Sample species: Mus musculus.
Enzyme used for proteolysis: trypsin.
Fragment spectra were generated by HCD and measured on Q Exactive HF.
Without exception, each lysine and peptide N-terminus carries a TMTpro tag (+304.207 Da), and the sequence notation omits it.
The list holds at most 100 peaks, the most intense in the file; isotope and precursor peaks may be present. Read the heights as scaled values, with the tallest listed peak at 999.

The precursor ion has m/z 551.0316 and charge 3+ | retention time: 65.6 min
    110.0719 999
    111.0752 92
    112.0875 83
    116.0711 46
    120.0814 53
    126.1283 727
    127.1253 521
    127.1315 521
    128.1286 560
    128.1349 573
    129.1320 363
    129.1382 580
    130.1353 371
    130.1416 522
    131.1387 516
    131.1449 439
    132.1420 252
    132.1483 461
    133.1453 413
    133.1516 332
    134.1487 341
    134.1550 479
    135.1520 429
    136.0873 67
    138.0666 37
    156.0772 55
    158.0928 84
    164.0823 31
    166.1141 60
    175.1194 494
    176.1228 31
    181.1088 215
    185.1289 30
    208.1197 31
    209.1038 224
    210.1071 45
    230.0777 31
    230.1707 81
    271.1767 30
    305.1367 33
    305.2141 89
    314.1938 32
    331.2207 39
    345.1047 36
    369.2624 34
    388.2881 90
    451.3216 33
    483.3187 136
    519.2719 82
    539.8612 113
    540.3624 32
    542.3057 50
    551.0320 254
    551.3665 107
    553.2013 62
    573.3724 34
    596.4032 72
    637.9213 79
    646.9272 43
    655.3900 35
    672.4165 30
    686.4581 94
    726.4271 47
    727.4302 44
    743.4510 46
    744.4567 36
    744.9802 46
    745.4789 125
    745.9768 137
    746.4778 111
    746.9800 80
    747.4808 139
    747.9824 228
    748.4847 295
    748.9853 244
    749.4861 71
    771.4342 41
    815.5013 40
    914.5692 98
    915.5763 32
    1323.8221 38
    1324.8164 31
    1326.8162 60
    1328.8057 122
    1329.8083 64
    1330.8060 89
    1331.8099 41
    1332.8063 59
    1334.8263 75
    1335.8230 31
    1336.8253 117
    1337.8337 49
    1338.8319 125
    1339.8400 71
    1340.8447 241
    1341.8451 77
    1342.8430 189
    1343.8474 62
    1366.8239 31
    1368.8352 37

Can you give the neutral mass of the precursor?
(m/z − 1.00728) × 3 = 1650.073 Da.

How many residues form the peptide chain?
Length: 9 residues.

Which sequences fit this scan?
KVEILTALR, probability 99%

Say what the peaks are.
  126.1283 tag reporter
  129.1382 tag reporter
  128.1349 tag reporter
  128.1286 tag reporter
  130.1416 tag reporter
  127.1253 tag reporter
  127.1315 tag reporter
  131.1387 tag reporter
  175.1194 y1+
  134.1550 tag reporter
  132.1483 tag reporter
  131.1449 tag reporter
  135.1520 tag reporter
  133.1453 tag reporter
  130.1353 tag reporter
  129.1320 tag reporter
  134.1487 tag reporter
  133.1516 tag reporter
  551.0320 prec+++
  132.1420 tag reporter
  483.3187 b3++
  539.8612 b4++
  551.3665 prec+++ isotope
  914.5692 y8+
  686.4581 y6+
  305.2141 whole tag
  158.0928 y1-NH3+
  112.0875 immonium R-NH3
  637.9213 b6-H2O++
  596.4032 b5++
  646.9272 b6++
  815.5013 y7+
  573.3724 y5+
  369.2624 b1++
  915.5763 y8+ isotope
  540.3624 b4++ isotope
  176.1228 y1+ isotope
  271.1767 y2-NH3+

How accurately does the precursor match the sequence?
The calculated m/z comes out at 551.0303, for an error of +2.4 ppm.